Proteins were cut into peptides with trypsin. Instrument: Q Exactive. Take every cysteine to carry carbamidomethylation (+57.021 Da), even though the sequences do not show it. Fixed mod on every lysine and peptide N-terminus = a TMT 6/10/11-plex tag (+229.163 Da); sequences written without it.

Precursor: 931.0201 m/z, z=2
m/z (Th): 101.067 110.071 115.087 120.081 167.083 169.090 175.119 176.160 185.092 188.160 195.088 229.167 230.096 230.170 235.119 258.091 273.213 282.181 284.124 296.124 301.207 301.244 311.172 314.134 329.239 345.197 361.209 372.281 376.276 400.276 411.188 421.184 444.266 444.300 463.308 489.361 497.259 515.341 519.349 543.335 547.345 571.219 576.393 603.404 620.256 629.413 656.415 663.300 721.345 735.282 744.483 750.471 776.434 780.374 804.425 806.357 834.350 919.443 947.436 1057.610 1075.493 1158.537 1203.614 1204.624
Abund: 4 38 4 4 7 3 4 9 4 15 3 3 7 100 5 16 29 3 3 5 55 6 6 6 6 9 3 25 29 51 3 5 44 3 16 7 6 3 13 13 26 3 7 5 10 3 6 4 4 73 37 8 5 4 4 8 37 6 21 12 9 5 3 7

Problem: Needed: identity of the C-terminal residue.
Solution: The residue is lysine (K).

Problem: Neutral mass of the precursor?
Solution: Neutral mass = 2 × (m/z − 1.00728) = 1860.026 Da.

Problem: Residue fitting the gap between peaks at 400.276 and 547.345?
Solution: Taking the difference yields 147.069, in agreement with phenylalanine (F), residue mass 147.068.

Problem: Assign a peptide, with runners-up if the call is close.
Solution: AVFPCPSEPALSK (prob. 0.99)

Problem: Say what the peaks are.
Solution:
mz,ion
230.170,tag ion
301.207,b(1)
400.276,b(2)
744.483,y(5)
273.213,a(1)
376.276,y(1)
547.345,b(3)
372.281,a(2)
463.308,y(2)
519.349,a(3)
1057.610,y(8)
576.393,y(3)
314.134,int PSE
296.124,int PSE-H2O
776.434,a(5)
804.425,b(5)
120.081,Imm-F
571.219,int PCPSE
411.188,int PSEP
282.181,int PAL
629.413,y(4)-H2O

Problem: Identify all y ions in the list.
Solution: y1, y2, y3, y5 and y8.